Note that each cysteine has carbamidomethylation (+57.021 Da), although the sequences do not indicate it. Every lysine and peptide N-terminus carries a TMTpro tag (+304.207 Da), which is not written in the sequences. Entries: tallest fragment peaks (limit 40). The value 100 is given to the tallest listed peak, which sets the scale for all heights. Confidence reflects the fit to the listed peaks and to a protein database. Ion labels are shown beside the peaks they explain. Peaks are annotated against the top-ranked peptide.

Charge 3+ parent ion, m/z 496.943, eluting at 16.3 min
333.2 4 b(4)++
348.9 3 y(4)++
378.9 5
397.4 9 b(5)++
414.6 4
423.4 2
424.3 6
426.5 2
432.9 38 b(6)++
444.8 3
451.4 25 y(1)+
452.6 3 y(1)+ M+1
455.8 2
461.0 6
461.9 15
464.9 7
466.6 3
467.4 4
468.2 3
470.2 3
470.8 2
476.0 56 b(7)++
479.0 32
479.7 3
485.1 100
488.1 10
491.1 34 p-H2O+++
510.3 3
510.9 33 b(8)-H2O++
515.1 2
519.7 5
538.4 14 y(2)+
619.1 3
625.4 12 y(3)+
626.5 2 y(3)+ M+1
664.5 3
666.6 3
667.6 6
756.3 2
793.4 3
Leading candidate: SSDAQASSK (firm)
Intensity explained: 49%; Cleavages seen: 5 of 8; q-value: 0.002; Protein: Actin-related protein 5 (ACTR5, Q9H9F9); Residues: 586-594; Organism: Homo sapiens; Residues the ladder does not order: S1-A4

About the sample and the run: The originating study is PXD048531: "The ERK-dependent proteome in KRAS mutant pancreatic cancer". This sample is of Homo sapiens origin. Peptides were generated by digestion with trypsin. Acquisition details: instrument Orbitrap Fusion Lumos, fragmentation CID. The fragment scans are low resolution (about ±0.5 m/z).